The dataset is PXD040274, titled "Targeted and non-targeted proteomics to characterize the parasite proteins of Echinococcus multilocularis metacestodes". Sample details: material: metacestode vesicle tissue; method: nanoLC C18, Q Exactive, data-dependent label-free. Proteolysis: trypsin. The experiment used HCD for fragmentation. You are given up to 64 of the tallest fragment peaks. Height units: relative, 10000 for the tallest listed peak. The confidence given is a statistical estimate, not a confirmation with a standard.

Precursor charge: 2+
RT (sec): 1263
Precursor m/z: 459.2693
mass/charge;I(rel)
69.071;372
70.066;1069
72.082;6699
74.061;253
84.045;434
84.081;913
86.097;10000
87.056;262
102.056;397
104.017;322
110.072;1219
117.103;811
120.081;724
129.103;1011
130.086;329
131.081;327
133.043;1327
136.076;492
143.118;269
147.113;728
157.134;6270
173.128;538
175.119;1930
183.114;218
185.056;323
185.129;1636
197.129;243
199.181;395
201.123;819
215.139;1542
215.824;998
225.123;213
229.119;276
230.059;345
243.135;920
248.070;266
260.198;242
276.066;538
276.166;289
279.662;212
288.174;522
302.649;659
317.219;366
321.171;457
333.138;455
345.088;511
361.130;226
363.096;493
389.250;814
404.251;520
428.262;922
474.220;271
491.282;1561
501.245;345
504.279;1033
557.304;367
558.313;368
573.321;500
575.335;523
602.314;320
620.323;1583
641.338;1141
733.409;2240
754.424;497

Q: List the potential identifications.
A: AIIESSGLK (0.99)

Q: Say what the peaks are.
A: 147.11 -> y1; 260.20 -> y2; 317.22 -> y3; 404.25 -> y4; 491.28 -> y5; 620.32 -> y6; 733.41 -> y7; 185.13 -> b2; 129.10 -> y1-H2O; 130.09 -> y1-NH3; 602.31 -> y6-H2O; 157.13 -> a2; 215.14 -> internal IE-CO; 225.12 -> internal IE-H2O; 243.14 -> internal IE; 84.05 -> immonium E-H2O; 84.08 -> immonium K-NH3; 86.10 -> immonium L/I; 102.06 -> immonium E

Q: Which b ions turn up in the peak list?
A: b2.

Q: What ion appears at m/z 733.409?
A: m/z 733.409 = y7; the last 7 residues (IESSGLK), charge 1+.

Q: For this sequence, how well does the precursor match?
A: m/z (calc) = 459.2687; error = +1.2 ppm.

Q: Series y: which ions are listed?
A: y1, y2, y3, y4, y5, y6 and y7.